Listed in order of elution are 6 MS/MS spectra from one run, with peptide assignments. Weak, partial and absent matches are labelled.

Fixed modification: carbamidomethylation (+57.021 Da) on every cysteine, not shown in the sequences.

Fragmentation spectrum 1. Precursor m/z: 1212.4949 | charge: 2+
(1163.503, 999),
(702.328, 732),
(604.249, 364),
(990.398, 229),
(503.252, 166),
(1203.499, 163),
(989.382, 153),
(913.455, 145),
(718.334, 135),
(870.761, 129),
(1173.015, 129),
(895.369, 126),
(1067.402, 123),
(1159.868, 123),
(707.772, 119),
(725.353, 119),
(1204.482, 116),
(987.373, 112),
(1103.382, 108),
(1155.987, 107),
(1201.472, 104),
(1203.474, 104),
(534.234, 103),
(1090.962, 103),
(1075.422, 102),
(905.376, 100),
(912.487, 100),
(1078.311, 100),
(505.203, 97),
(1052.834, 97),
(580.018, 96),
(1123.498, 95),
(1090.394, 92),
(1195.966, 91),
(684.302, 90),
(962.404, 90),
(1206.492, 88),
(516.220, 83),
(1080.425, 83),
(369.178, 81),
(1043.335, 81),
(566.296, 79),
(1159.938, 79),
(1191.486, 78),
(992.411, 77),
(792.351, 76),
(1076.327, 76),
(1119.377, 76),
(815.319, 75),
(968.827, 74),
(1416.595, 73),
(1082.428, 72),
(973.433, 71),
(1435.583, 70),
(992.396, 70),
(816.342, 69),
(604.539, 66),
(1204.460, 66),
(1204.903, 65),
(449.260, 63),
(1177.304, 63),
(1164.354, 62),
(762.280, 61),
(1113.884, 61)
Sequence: RSEACPCQPDSGS(ph)PLPAEEEK
Chance of being right: 0.60
Not ruled out: RSEACPCQPDS(ph)GSPLPAEEEK, probability 0.25
Peak labels for the leading candidate: [(534.234, "y4"), (702.328, "y6"), (1435.583, "y13"), (604.249, "b5"), (989.382, "b8"), (1201.472, "b10"), (516.220, "y4-H2O"), (684.302, "y6-H2O"), (1206.492, "y11-NH3"), (1082.428, "y19-NH3(2+)"), (707.772, "b13-H3PO4(2+)"), (1163.503, "p-H3PO4(2+)"), (1203.499, "p-H2O(2+)")]

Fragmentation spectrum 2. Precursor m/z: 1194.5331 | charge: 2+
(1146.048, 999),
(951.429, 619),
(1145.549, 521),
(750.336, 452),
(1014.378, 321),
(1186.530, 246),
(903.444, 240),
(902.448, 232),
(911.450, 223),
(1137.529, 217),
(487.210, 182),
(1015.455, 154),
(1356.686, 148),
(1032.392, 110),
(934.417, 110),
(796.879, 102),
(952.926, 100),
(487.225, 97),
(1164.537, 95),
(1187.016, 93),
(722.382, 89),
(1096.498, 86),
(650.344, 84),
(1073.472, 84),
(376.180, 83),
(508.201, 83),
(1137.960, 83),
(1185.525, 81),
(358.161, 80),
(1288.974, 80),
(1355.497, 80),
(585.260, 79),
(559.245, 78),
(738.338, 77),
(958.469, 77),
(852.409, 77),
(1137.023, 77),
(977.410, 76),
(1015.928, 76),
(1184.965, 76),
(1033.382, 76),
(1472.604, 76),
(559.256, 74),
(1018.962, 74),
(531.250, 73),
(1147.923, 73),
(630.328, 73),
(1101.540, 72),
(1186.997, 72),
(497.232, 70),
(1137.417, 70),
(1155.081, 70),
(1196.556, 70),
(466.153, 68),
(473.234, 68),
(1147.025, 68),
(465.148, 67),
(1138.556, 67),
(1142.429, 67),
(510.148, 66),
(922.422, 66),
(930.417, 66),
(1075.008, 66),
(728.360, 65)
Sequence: DKDQPPS(ph)PSPPPQSEALSSTSR
Chance of being right: 0.55
Not ruled out: DKDQPPSPS(ph)PPPQSEALSSTSR, probability 0.35
Peak labels for the leading candidate: [(650.344, "y6"), (1356.686, "y13"), (951.429, "y18(2+)"), (1015.455, "y19(2+)"), (1137.023, "y21(2+)"), (487.210, "b4"), (1032.392, "b9"), (902.448, "y18-H3PO4(2+)"), (750.336, "b7-H3PO4"), (934.417, "b9-H3PO4"), (1014.378, "b9-H2O"), (1145.549, "p-H3PO4(2+)"), (1185.525, "p-H2O(2+)"), (1146.048, "p-H3PO4(2+) isotope")]

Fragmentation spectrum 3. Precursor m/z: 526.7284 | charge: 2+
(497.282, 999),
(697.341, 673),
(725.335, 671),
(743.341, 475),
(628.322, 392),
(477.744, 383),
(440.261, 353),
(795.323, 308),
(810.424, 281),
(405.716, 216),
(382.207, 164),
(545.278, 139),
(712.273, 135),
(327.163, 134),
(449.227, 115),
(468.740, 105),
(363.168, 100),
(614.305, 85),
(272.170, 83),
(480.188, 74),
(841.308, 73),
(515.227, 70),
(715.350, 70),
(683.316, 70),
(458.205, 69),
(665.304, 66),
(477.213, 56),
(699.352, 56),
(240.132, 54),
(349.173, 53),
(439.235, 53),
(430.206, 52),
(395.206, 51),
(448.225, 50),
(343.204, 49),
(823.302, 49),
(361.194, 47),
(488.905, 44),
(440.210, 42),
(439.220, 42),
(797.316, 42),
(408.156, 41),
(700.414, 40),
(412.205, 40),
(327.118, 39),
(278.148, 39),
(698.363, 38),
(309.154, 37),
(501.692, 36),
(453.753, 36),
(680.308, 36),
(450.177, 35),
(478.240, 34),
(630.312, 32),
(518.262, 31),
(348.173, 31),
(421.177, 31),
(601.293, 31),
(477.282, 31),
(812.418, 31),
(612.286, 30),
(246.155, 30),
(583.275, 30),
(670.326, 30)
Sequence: GSLS(ph)MGPAPR
Chance of being right: 0.99
Peak labels: [(272.170, "y2"), (343.204, "y3"), (440.261, "y4"), (497.282, "y5"), (628.322, "y6"), (795.323, "y7"), (697.341, "y7-H3PO4"), (349.173, "y7-H3PO4(2+)"), (810.424, "y8-H3PO4"), (405.716, "y8-H3PO4(2+)"), (449.227, "y9-H3PO4(2+)"), (240.132, "b3-H2O"), (327.163, "b4-H3PO4"), (458.205, "b5-H3PO4"), (515.227, "b6-H3PO4"), (612.286, "b7-H3PO4"), (683.316, "b8-H3PO4"), (477.744, "p-H3PO4(2+)")]

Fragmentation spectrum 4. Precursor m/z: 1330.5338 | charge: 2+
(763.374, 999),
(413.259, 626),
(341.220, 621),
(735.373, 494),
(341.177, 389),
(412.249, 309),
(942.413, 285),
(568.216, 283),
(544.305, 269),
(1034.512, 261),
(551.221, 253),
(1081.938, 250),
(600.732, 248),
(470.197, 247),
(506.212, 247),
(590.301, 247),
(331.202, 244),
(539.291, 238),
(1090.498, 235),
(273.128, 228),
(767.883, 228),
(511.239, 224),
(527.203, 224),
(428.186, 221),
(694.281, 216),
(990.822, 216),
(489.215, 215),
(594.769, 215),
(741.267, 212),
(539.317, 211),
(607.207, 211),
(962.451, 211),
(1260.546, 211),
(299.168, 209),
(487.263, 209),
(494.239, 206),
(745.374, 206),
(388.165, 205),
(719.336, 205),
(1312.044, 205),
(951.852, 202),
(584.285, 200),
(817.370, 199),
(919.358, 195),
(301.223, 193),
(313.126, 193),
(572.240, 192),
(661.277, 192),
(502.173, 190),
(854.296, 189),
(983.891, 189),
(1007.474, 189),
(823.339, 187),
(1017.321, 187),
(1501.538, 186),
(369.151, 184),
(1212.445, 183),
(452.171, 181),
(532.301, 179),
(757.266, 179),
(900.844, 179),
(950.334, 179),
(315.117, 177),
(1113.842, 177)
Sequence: VLQAMGYPTGFDADIECM(ox)SS(ph)DEK
Chance of being right: 0.40
Not ruled out: VLQAMGYPTGFDADIECM(ox)S(ph)SDEK, probability 0.20
Peak labels for the leading candidate: [(341.220, "b3"), (412.249, "b4"), (763.374, "b7"), (694.281, "y6-H3PO4"), (854.296, "y7-H3PO4"), (1017.321, "y8-CH4SO"), (745.374, "b7-H2O")]

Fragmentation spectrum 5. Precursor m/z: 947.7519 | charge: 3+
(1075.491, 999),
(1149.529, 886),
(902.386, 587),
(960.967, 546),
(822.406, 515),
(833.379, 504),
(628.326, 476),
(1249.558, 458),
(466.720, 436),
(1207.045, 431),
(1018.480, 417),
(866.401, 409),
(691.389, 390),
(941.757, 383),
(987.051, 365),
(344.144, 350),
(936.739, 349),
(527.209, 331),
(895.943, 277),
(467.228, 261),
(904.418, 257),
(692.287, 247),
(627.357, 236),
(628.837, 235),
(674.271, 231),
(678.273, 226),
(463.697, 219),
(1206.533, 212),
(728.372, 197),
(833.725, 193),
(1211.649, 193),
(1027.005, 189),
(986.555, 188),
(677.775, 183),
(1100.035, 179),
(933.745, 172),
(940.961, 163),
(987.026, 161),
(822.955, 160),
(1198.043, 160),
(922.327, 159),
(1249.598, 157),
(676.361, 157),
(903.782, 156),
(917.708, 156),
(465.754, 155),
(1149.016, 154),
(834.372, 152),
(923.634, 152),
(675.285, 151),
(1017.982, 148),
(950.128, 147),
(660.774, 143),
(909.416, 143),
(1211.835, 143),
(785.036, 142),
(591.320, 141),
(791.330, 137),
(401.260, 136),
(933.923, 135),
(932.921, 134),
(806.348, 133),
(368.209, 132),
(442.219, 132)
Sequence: EDVSNFDDEFTSEAPILT(ph)PPREPR
Chance of being right: 0.90
Peak labels: [(466.720, "y7(2+)"), (628.326, "y10(2+)"), (728.372, "y12(2+)"), (822.406, "y14(2+)"), (895.943, "y15(2+)"), (1017.982, "y17(2+)"), (1075.491, "y18(2+)"), (1149.016, "y19(2+)"), (1249.558, "y21(2+)"), (833.379, "y21(3+)"), (866.401, "y22(3+)"), (344.144, "b3"), (692.287, "b6"), (922.327, "b8"), (1100.035, "y19-H3PO4(2+)"), (527.209, "b5-H2O"), (674.271, "b6-H2O"), (941.757, "p-H2O(3+)")]

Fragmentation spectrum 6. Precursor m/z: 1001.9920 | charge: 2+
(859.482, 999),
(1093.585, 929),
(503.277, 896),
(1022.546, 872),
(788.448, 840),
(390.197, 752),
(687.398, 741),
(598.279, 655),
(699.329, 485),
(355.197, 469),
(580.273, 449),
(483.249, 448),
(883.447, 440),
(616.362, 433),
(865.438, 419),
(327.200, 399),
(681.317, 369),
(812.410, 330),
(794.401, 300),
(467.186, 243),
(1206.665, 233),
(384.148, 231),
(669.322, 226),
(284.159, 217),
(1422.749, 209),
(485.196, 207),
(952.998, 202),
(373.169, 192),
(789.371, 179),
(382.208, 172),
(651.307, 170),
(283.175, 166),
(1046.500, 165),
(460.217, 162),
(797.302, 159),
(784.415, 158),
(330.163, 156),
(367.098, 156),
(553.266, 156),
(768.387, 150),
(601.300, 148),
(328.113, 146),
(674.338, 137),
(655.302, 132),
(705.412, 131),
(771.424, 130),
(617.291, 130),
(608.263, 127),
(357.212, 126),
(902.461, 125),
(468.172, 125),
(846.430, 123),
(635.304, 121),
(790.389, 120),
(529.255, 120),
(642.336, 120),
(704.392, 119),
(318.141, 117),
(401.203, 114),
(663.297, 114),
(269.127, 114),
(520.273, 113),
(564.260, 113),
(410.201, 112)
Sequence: T(ph)ISAQDTLAYATALLNEK
Chance of being right: 0.75
Not ruled out: TIS(ph)AQDTLAYATALLNEK, probability 0.25
Peak labels for the leading candidate: [(390.197, "y3"), (503.277, "y4"), (616.362, "y5"), (687.398, "y6"), (788.448, "y7"), (859.482, "y8"), (1022.546, "y9"), (1093.585, "y10"), (1206.665, "y11"), (1422.749, "y13"), (797.302, "b7"), (373.169, "y3-NH3"), (771.424, "y7-NH3"), (846.430, "y16-NH3(2+)"), (284.159, "b3-H3PO4"), (355.197, "b4-H3PO4"), (483.249, "b5-H3PO4"), (598.279, "b6-H3PO4"), (699.329, "b7-H3PO4"), (812.410, "b8-H3PO4"), (883.447, "b9-H3PO4"), (1046.500, "b10-H3PO4"), (952.998, "p-H3PO4(2+)"), (330.163, "DTL internal"), (357.212, "ATAL internal"), (401.203, "DTLA internal")]

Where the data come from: The origin of the sample is Homo sapiens. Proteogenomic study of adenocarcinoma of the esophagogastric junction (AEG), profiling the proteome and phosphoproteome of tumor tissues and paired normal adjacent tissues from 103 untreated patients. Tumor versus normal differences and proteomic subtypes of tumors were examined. Digest: trypsin. For these measurements the instrument was autoflex.